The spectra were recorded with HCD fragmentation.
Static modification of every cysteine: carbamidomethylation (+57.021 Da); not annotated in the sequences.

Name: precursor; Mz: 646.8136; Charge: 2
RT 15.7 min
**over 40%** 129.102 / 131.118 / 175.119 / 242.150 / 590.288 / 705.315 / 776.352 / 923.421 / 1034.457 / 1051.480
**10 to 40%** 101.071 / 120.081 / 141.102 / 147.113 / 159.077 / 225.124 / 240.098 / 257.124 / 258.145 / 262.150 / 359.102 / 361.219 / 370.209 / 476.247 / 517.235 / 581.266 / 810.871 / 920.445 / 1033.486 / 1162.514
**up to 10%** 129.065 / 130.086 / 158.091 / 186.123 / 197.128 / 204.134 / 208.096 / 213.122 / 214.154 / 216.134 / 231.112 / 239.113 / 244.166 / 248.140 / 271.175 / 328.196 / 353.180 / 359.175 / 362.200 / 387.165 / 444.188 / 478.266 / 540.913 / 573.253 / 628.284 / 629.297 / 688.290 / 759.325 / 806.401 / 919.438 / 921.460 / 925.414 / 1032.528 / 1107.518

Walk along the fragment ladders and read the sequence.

Precursor neutral mass is 1291.613 Da (m/z 646.8136, charge state 2+).

y ladder, read from the C-terminal end, beginning with water plus a proton (19.018):
y1 175.119: +156.101 = R
y2 262.150: +87.031 = S
y3 361.219: +99.069 = V
y4 476.247: +115.028 = D
y5 590.288: +114.041 = N
y6 705.315: +115.027 = D
y7 776.352: +71.037 = A
y8 923.421: +147.069 = F
y9 1051.480: +128.059 = Q
Delta mass, final y ion to intact peptide (MH+): 241.14 = a gap consistent with L/I + Q

Beginning at a proton (1.007), read the b ions from the N-terminus:
b2 242.150: +241.143 = a gap consistent with L/I + Q
b3 370.209: +128.059 = Q

Reading, N- to C-terminus: <241.143>QFADNDVSR (unresolved stretches are given as masses).

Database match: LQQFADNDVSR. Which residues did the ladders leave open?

Gap 241.143 -> LQ (241.143)
Total: 1291.616 Da calculated, 1291.613 Da from the precursor.

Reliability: 99%
Fragment annotation: 175.119 is y1; 262.150 is y2; 361.219 is y3; 476.247 is y4; 590.288 is y5; 705.315 is y6; 776.352 is y7; 923.421 is y8; 1051.480 is y9; 242.150 is b2; 370.209 is b3; 158.091 is y1-NH3; 688.290 is y6-NH3; 759.325 is y7-NH3; 1034.457 is y9-NH3; 517.235 is y9-H2O^2; 1162.514 is y10-NH3; 581.266 is y10-H2O^2; 225.124 is b2-NH3; 353.180 is b3-NH3; 214.154 is a2; 257.124 is QQ internal; 101.071 is imm(Q); 120.081 is imm(F)